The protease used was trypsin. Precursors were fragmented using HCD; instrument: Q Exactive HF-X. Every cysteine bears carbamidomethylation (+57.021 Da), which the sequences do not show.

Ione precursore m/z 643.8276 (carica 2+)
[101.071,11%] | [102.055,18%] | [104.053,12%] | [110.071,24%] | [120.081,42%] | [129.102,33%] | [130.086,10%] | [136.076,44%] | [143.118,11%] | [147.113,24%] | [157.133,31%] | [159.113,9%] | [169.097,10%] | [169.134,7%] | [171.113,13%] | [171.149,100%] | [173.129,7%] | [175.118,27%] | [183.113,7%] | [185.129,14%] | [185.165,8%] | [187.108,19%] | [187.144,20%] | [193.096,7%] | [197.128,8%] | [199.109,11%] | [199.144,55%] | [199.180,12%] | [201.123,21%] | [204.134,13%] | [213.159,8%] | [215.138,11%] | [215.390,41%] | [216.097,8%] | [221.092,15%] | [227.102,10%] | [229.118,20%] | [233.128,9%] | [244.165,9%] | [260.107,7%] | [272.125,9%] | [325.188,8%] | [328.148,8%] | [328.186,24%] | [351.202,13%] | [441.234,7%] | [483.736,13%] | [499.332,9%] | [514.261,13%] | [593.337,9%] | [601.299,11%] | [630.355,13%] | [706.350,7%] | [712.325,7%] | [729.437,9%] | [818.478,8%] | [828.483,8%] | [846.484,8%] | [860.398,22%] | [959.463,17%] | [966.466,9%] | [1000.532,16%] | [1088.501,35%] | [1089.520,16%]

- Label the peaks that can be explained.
  101.071: imm Q, 102.055: imm E, 104.053: imm M, 120.081: imm F, 129.102: y1-18, 130.086: y1-17, 136.076: imm Y, 147.113: y1, 171.149: a2, 187.108: y2-17, 199.144: b2, 201.123: internal VE-28, 204.134: y2, 216.097: internal QS, 229.118: internal VE, 260.107: internal MQ, 328.186: b3, 351.202: y3, 514.261: y4, 601.299: y5, 712.325: y6-17, 860.398: y7, 959.463: y8, 1088.501: y9

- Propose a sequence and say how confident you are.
  VVEVMQSYFGK
Confidence in the match: 0.99

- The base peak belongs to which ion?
  m/z 171.149: a2, the first 2 residues (VV), charge 1+, minus CO.

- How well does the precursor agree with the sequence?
  With a calculated m/z of 643.8261, the error comes to +2.3 ppm.